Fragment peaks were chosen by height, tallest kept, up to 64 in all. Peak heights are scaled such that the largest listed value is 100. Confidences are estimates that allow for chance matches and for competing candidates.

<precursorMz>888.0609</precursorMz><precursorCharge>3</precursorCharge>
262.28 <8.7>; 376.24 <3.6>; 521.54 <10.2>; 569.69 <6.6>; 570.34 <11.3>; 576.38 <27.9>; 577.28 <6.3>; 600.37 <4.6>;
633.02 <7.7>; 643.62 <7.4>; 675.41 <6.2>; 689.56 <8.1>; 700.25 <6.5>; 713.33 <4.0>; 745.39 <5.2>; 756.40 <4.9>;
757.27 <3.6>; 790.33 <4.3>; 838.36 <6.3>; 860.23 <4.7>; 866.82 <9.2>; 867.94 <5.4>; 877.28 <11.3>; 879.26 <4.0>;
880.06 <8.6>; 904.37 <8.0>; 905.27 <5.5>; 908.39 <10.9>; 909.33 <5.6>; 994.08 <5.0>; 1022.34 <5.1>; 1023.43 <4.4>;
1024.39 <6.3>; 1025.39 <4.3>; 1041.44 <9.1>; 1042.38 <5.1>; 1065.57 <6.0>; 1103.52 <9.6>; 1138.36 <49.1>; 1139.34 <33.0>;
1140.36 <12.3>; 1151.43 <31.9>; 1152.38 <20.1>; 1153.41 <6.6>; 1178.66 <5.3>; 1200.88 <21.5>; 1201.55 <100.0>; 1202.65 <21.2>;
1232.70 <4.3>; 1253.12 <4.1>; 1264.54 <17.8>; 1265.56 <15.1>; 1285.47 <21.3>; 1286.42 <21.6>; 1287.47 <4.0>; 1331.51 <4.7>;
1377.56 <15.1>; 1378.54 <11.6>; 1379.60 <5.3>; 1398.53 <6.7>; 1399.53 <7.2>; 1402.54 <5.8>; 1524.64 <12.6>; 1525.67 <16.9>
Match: [+229.1629]-TC[+125.0477]EGYNEIIFPHC[+125.0477]AC[+125.0477]DSR (prob. 99%)
Mods: a TMT 6/10/11-plex tag on the N-terminus, N-ethylmaleimide on C2, N-ethylmaleimide on C13 and N-ethylmaleimide on C15 | Theoretical neutral mass: 2661.1501 Da | Share of listed intensity explained: 57% | Bonds covered: 11 of 17 | Protein match: Sorting nexin-27 (Snx27, Q3UHD6) | Species: Mus musculus
Peak identities:
y2	262.28
y8++	569.69
b7++	576.38
b9++	689.56
y10++	700.25
b4	745.39
y11++	756.40
b12++	880.06
y6	904.37
y6 13C	905.27
b5	908.39
b5 13C	909.33
b13++	994.08
b6	1022.34
y7-NH3	1024.39
y7-NH3 13C	1025.39
y7	1041.44
y7 13C	1042.38
y8	1138.36
y8 13C	1139.34
b7	1151.43
b7 13C	1152.38
b16++	1200.88
b8	1264.54
b8 13C	1265.56
y9	1285.47
y9 13C	1286.42
b9	1377.56
b9 13C	1378.54
y10	1398.53
y10 13C	1399.53
b10	1524.64

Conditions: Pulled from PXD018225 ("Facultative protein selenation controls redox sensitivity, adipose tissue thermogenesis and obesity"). Sample source (organism): Mus musculus. Proteolytic enzyme: trypsin. Precursors were fragmented using CID; instrument: LTQ Orbitrap Velos. Expect fragment mass errors of up to 0.5 m/z.